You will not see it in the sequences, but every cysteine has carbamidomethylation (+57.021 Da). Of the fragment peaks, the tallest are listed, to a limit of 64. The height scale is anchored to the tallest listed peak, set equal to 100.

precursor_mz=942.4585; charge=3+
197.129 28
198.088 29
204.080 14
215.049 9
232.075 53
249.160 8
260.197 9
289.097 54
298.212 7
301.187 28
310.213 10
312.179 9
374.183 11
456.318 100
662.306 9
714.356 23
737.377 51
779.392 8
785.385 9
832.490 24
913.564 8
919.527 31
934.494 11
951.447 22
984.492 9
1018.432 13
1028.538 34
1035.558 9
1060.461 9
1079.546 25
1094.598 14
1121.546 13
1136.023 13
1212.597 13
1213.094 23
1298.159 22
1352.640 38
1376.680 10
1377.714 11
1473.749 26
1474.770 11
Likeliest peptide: ACGLTAVQLHGDEPPEACSGYGVPVIK [high]
Chemical formula: C122H193N33O40S2; Precursor mass error: +0.4 ppm; Matched intensity: 59%; Bond coverage: 10 of 26; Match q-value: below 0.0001; Protein: N-(5'-phosphoribosyl)anthranilate isomerase (trpF, Q1CZH4); Residues: 75-101
Fragment assignments: y2 260.197, y4 456.318, y8 832.490, y9 919.527, y10 1079.546, y13 1376.680, y14 1473.749, y14(2+) 737.377, y23(2+) 1212.597, b2 232.075, b3 289.097, b13 1352.640, a2 204.080, int VP 197.129, int PVI 310.213, y23(2+)+i 1213.094

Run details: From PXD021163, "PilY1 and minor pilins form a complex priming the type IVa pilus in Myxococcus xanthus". Sample origin: Myxococcus xanthus DK 1622. Conditions of this sample: strain: DK1622 derivative. Protease for the digest: trypsin. Instrument used: Q Exactive.